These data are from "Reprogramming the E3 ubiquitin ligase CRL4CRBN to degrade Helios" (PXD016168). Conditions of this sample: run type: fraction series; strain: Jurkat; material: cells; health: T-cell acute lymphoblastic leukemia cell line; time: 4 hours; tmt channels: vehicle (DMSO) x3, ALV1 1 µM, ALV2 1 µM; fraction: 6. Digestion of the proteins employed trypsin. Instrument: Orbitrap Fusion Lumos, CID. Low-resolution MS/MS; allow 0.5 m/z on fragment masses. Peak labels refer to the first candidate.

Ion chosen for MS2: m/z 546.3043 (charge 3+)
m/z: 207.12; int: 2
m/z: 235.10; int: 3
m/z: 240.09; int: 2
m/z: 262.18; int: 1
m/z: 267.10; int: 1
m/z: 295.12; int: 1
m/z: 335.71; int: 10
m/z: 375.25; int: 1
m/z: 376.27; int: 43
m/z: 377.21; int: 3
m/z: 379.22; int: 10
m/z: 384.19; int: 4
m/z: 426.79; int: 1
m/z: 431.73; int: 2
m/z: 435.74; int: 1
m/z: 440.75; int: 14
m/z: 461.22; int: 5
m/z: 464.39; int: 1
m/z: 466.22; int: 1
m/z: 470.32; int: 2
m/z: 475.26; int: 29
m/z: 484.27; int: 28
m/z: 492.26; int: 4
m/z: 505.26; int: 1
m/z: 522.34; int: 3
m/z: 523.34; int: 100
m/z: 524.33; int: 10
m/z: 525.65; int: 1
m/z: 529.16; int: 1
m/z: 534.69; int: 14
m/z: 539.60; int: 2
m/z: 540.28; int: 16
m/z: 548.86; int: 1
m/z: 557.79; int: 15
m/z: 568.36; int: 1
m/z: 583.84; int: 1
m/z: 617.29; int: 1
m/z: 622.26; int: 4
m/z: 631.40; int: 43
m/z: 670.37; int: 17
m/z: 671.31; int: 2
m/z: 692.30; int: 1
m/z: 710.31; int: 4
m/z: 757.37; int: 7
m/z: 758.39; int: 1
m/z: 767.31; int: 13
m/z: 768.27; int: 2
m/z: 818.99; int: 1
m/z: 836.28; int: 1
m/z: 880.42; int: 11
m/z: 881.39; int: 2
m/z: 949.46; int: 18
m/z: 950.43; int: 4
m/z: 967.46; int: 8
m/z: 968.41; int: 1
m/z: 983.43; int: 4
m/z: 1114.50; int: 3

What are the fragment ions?
335.71  y3++
376.27  y1
377.21  y1 isotope
379.22  y4++
384.19  b5++
440.75  b6++
475.26  b7-H2O++
484.27  b7++
523.34  y2
524.33  y2 isotope
540.28  precursor-H2O+++
557.79  b8++
622.26  b9-H2O++
631.40  b9++
670.37  y3
671.31  y3 isotope
710.31  b4
757.37  y4
758.39  y4 isotope
767.31  b5
768.27  b5 isotope
880.42  b6
881.39  b6 isotope
949.46  b7-H2O
950.43  b7-H2O isotope
967.46  b7
968.41  b7 isotope
1114.50  b8

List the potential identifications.
[+229.1629]-ETSYGLSFFK[+229.1629]
Confidence: 99%

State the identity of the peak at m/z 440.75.
The ion at m/z 440.75 is b6++, corresponding to the first 6 residues (ETSYGL), charge 2+.

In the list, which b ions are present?
b4, b5, b6, b7, b8 and b9.